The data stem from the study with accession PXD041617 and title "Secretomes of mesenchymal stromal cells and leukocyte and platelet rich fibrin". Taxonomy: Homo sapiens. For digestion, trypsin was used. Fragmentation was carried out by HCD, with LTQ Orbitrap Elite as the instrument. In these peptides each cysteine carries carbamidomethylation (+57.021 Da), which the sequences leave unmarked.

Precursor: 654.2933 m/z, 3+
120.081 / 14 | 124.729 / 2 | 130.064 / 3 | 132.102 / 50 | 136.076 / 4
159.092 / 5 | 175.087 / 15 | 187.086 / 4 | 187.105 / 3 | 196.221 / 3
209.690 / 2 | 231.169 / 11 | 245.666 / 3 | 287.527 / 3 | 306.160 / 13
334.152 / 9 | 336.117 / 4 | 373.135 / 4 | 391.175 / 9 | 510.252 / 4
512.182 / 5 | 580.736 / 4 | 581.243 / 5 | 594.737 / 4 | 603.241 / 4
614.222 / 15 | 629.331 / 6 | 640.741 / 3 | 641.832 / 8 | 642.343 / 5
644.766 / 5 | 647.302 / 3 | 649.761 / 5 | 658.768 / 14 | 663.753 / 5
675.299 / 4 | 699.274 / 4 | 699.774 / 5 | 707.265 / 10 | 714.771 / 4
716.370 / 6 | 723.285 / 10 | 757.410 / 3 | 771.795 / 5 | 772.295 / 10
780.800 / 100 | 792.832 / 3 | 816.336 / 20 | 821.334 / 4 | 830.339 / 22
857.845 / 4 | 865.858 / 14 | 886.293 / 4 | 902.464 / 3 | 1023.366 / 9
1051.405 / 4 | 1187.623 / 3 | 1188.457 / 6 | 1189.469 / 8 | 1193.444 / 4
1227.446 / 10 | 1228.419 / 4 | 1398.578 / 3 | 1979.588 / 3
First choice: FWGFHDCTHQEDVAVI (almost certain)
Matched intensity: 60%
Backbone bonds with an ion: 11 of 15
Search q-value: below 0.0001
Protein: CD5 antigen-like (CD5L, O43866)
Position in protein: 329-344
Protein's organism: Homo sapiens
Peptide ends: one end was not made by the enzyme
Order not shown by the fragments: F1-W2, F4-H5, D6-T8
Annotated peaks:
120.081 / 14 "imm F" | 124.729 / 2 "none" | 130.064 / 3 "none" | 132.102 / 50 "y1+" | 136.076 / 4 "none"
159.092 / 5 "imm W" | 175.087 / 15 "none" | 187.086 / 4 "none" | 187.105 / 3 "none" | 196.221 / 3 "none"
209.690 / 2 "none" | 231.169 / 11 "y2+" | 245.666 / 3 "none" | 287.527 / 3 "none" | 306.160 / 13 "a2+"
334.152 / 9 "b2+" | 336.117 / 4 "none" | 373.135 / 4 "internal-QED" | 391.175 / 9 "b3+" | 510.252 / 4 "none"
512.182 / 5 "none" | 580.736 / 4 "none" | 581.243 / 5 "none" | 594.737 / 4 "b9++" | 603.241 / 4 "none"
614.222 / 15 "none" | 629.331 / 6 "none" | 640.741 / 3 "none" | 641.832 / 8 "none" | 642.343 / 5 "none"
644.766 / 5 "none" | 647.302 / 3 "none" | 649.761 / 5 "b10-H2O++" | 658.768 / 14 "b10++" | 663.753 / 5 "none"
675.299 / 4 "b5+" | 699.274 / 4 "none" | 699.774 / 5 "none" | 707.265 / 10 "none" | 714.771 / 4 "b11-NH3++"
716.370 / 6 "none" | 723.285 / 10 "b11++" | 757.410 / 3 "none" | 771.795 / 5 "b12-H2O++" | 772.295 / 10 "b12-NH3++"
780.800 / 100 "b12++" | 792.832 / 3 "none" | 816.336 / 20 "none" | 821.334 / 4 "b13-H2O++" | 830.339 / 22 "b13++"
857.845 / 4 "none" | 865.858 / 14 "b14++" | 886.293 / 4 "none" | 902.464 / 3 "none" | 1023.366 / 9 "none"
1051.405 / 4 "b8+" | 1187.623 / 3 "none" | 1188.457 / 6 "b9+" | 1189.469 / 8 "b9+ isotope" | 1193.444 / 4 "none"
1227.446 / 10 "none" | 1228.419 / 4 "none" | 1398.578 / 3 "none" | 1979.588 / 3 "none"